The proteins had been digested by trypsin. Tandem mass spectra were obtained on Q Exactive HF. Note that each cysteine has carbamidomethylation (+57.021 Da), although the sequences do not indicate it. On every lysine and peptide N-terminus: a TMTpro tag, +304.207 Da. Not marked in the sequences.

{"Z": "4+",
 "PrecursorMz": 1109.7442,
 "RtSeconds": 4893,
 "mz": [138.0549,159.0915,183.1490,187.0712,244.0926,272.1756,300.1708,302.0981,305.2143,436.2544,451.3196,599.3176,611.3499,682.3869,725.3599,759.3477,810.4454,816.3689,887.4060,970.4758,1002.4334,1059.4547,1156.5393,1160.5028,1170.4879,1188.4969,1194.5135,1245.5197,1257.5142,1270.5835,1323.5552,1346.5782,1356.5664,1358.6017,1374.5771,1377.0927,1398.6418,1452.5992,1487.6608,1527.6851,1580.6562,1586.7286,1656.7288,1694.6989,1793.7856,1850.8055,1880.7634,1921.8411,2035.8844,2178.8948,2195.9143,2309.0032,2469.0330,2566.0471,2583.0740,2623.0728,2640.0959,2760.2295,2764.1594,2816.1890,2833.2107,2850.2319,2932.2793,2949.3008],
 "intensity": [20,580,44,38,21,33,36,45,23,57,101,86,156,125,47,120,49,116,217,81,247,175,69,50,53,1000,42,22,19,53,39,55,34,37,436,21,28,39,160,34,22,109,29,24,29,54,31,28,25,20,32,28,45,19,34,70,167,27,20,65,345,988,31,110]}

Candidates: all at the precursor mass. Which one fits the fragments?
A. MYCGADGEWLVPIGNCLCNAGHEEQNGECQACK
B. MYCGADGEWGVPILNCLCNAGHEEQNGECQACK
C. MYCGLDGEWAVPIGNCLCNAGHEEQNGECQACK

Option A: MYCGADGEWLVPIGNCLCNAGHEEQNGECQACK.

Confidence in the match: secure, 99%
Fragment ions:
451.3196 y(1)
611.3499 y(2)
682.3869 y(3)
810.4454 y(4)
970.4758 y(5)
1156.5393 y(7)
1270.5835 y(8)
1398.6418 y(9)
1527.6851 y(10)
1656.7288 y(11)
1793.7856 y(12)
1850.8055 y(13)
1921.8411 y(14)
2035.8844 y(15)
2195.9143 y(16)
2309.0032 y(17)
2469.0330 y(18)
2583.0740 y(19)
2640.0959 y(20)
1377.0927 y(21)++
2850.2319 y(22)
2949.3008 y(23)
436.2544 b(1)
599.3176 b(2)
759.3477 b(3)
816.3689 b(4)
887.4060 b(5)
1002.4334 b(6)
1059.4547 b(7)
1188.4969 b(8)
1374.5771 b(9)
1487.6608 b(10)
1586.7286 b(11)
2178.8948 y(16)-NH3
2566.0471 y(19)-NH3
2623.0728 y(20)-NH3
2833.2107 y(22)-NH3
2932.2793 y(23)-NH3
1170.4879 b(8)-H2O
1356.5664 b(9)-H2O
1160.5028 a(8)
1346.5782 a(9)
187.0712 internal AD
244.0926 internal GAD
272.1756 internal WL-CO
300.1708 internal WL
302.0981 internal DGE
159.0915 imm. W
305.2143 intact tag